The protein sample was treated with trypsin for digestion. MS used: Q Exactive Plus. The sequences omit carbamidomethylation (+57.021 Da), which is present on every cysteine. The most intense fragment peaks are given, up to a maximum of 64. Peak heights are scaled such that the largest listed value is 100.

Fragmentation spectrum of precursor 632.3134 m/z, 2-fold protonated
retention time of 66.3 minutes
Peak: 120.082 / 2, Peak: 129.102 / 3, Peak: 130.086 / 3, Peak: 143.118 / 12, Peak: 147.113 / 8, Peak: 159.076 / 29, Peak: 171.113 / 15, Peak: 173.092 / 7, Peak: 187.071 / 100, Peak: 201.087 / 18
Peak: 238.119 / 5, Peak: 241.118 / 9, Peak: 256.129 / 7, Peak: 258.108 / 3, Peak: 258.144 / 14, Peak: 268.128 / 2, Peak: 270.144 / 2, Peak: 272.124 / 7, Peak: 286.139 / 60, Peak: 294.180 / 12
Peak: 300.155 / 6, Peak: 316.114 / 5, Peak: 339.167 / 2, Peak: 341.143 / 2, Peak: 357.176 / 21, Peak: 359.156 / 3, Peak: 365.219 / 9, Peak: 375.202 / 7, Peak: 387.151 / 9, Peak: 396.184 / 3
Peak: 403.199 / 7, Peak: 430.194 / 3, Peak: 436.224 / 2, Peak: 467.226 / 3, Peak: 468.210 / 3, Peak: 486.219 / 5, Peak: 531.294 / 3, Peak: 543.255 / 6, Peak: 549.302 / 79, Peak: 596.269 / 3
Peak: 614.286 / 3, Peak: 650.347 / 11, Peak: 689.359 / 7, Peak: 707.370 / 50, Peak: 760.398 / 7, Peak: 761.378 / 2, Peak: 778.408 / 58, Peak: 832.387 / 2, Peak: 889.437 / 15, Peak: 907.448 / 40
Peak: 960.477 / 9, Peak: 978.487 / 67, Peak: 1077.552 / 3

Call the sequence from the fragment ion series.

Precursor m/z 632.3134, charge 2+, neutral mass 1262.612 Da.

y ladder from the C-terminus, baseline water + proton = 19.018:
y1 147.113: +128.095 = K
y2 294.180: +147.067 = F
y3 365.219: +71.039 = A
y5 549.302: +184.083 = a gap consistent with P + S
y6 650.347: +101.045 = T
y7 707.370: +57.023 = G
y8 778.408: +71.038 = A
y9 907.448: +129.040 = E
y10 978.487: +71.039 = A
y11 1077.552: +99.065 = V
End of the y ladder to MH+: 186.07 = a gap consistent with W, or A + D, or E + G

Reading from the N-terminal end, the b series starts at a proton (1.007):
b(n) 187.071: +186.064 = a gap consistent with W, or A + D, or E + G
b(n) 286.139: +99.068 = V
b(n) 357.176: +71.037 = A
b(n) 486.219: +129.043 = E

Combined: [gap 186.064]VAEAGT[gap 184.083]AFK. These steps give only the mass of each gap.

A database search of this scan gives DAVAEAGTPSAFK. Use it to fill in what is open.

DA accounts for the 186.064 gap (calc. 186.064).
PS accounts for the 184.083 gap (calc. 184.085).
Total: 1262.614 Da calculated, 1262.612 Da from the precursor.

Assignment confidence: secure, 99%
Ions assigned: 187.071 (b2), 549.302 (y5), 978.487 (y10), 286.139 (b3), 778.408 (y8), 707.370 (y7), 907.448 (y9), 159.076 (a2), 357.176 (b4), 201.087 (internal AE), 171.113 (internal AV), 889.437 (y9-H2O), 258.144 (a3), 143.118 (internal AV-CO), 294.180 (y2), 650.347 (y6), 960.477 (y10-H2O), 365.219 (y3), 147.113 (y1), 173.092 (internal AE-CO), 760.398 (y8-H2O), 689.359 (y7-H2O), 272.124 (internal AEA), 256.129 (internal GTP), 403.199 (internal PSAF), 300.155 (internal VAE), 486.219 (b5), 238.119 (internal GTP-H2O), 1077.552 (y11), 531.294 (y5-H2O), 359.156 (internal EAGT), 129.102 (y1-H2O), 596.269 (b7-H2O), 130.086 (y1-NH3), 468.210 (b5-H2O), 258.108 (internal EAG), 761.378 (y8-NH3), 339.167 (b4-H2O), 268.128 (b3-H2O), 120.082 (immonium F)